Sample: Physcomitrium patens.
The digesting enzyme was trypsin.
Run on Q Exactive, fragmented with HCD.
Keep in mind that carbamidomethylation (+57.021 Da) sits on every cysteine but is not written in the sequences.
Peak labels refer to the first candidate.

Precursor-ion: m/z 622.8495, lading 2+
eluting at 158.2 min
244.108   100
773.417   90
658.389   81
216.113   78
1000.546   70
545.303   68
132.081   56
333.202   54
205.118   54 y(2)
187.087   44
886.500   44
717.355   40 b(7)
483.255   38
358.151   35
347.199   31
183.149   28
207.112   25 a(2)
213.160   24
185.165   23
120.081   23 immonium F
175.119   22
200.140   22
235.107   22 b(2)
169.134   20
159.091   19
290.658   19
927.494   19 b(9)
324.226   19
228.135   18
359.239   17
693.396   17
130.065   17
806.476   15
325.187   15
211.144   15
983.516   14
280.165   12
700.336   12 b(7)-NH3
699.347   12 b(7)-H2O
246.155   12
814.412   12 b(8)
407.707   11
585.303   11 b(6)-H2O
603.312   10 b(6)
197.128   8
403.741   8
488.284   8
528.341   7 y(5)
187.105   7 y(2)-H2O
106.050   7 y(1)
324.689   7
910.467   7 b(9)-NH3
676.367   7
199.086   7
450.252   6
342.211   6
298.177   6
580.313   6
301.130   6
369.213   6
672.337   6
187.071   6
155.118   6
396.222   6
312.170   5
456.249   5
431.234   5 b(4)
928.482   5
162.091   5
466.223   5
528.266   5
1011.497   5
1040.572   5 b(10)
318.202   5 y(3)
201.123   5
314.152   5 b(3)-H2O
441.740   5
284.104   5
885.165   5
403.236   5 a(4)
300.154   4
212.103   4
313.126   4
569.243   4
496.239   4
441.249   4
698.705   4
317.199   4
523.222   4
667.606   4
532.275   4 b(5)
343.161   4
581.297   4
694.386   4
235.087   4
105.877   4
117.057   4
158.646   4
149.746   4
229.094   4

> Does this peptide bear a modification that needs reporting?
None.

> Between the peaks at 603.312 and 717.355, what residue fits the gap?
The gap equals 114.043 and corresponds to asparagine (N), which has a residue mass of 114.043.

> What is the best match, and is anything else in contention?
{"FSPVTANPIIVS": 0.99}

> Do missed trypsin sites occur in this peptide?
No missed cleavages.

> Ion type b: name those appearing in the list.
b2, b4, b5, b6, b7, b8, b9 and b10.